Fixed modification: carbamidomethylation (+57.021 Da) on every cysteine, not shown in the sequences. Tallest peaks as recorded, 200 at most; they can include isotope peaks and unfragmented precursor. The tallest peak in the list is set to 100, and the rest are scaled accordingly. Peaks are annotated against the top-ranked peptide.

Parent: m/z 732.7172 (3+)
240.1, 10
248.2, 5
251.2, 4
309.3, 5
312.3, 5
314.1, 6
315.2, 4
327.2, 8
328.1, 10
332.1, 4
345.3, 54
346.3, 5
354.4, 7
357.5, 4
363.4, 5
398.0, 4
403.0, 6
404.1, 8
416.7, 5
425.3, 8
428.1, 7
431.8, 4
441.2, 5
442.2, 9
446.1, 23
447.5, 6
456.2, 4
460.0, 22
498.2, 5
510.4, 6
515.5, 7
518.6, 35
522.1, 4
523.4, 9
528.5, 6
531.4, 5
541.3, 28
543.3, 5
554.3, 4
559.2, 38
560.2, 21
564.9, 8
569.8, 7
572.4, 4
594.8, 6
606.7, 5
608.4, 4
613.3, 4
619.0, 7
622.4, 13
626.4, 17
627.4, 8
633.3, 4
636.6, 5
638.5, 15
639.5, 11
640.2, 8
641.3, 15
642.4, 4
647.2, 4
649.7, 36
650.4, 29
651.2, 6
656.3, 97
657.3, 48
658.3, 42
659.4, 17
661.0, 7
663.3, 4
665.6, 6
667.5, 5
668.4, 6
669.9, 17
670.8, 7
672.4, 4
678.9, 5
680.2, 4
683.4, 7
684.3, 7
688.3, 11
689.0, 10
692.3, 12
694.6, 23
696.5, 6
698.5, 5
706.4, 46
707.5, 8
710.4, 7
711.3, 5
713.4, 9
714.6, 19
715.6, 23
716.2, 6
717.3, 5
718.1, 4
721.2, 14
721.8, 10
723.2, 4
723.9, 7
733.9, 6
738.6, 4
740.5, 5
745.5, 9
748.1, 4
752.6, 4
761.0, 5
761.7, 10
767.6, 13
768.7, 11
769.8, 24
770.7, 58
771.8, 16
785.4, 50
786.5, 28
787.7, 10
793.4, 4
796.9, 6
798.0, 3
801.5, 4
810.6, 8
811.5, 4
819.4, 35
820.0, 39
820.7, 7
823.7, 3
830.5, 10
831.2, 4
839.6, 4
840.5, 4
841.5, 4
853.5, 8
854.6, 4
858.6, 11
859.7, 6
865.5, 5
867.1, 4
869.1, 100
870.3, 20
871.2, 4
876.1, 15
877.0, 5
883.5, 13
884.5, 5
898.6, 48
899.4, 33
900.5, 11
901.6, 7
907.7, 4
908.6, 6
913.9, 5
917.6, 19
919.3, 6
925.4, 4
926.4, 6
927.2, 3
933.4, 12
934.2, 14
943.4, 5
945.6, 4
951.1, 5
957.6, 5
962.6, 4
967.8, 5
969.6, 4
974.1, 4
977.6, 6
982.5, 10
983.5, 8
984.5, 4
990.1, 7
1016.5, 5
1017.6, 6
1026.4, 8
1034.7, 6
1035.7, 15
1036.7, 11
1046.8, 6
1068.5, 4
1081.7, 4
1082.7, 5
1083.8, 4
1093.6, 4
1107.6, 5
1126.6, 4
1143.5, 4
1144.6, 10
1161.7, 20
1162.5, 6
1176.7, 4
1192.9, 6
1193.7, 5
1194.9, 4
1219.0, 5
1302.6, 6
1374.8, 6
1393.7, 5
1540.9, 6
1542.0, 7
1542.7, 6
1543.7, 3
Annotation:
y2 +TK 248.2
y3 +P 345.3
y4 +T 446.1
y6 +PI 656.3
y7 +E 785.4
y8 +L 898.6
y9 +H 1035.7
y9^2 518.6
y11^2 +SE 626.4
y12^2 +S 669.9
y14^2 +SI 769.8
y16^2 +VV 869.1
y17^2 +K 933.4
y19^3 +SE 694.6
b3 +DSE 332.1
b4 +K 460.0
b7 +VVS 745.5
b8 +I 858.6
b11 +SSE 1161.7
b12^2 +H 649.7
b13^2 +L 706.4
b14^2 +E 770.7
b16^2 +PI 876.1
y3-NH3 328.1
b4-H2O 442.2
b17-H2O^2 917.6
y5 or b5 559.2
y15^2 or b15^2 819.4
y6 iso1 657.3
y7 iso1 786.5
b8 iso1 859.7
y9 iso1 1036.7
b11 iso1 1162.5
Putative peptide: DSEKVVSISSEHLEPITPTK - near certain
Modified residues: none
Formula: C95H158N24O35
Theoretical neutral mass: 2195.1321 Da
Share of listed intensity explained: 43%
Bond coverage: 14 of 19
Source protein: Transcription elongation factor SPT5 (SUPT5H, O00267)
Neutral mass: 2195.130 Da
Order not shown by the fragments: S2-E3, S10-E11, P15-I16, T19-K20

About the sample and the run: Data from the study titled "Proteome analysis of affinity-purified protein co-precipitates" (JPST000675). Taxon: Homo sapiens. The proteins underwent trypsin digestion. Low-resolution MS/MS; allow 0.5 m/z on fragment masses.